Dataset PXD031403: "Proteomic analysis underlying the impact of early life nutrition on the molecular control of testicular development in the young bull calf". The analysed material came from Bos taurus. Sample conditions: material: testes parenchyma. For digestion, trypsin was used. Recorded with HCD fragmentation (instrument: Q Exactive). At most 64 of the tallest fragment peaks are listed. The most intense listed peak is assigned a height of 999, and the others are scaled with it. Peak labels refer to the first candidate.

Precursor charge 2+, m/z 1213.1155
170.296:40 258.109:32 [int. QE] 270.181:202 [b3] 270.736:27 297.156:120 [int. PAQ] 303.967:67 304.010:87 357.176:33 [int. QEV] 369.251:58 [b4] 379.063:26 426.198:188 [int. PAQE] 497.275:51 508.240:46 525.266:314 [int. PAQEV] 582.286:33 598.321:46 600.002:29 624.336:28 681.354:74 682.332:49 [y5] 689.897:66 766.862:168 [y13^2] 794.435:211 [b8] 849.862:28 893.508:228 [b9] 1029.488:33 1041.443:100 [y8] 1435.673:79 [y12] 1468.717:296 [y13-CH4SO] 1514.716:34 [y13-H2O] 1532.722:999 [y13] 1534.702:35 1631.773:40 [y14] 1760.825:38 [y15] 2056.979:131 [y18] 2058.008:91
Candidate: GVIVPAQEVPPPTVPM(+15.99)DYSWAR
How sure: probable
Could also be: n/a
Molecular formula: C111H169N27O32S
Monoisotopic mass: 2424.2148 Da
Error: +0.7 ppm
Share of listed intensity explained: 80%
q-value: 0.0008
Source protein: ATP-citrate synthase (ACLY, Q32PF2)
Location: 798-819
Organism: Bos taurus
Precursor neutral mass: 2424.216 Da
Residues the ladder does not order: G1-I3, P5-Q7, P11-V14, P15-D17, Y18-R22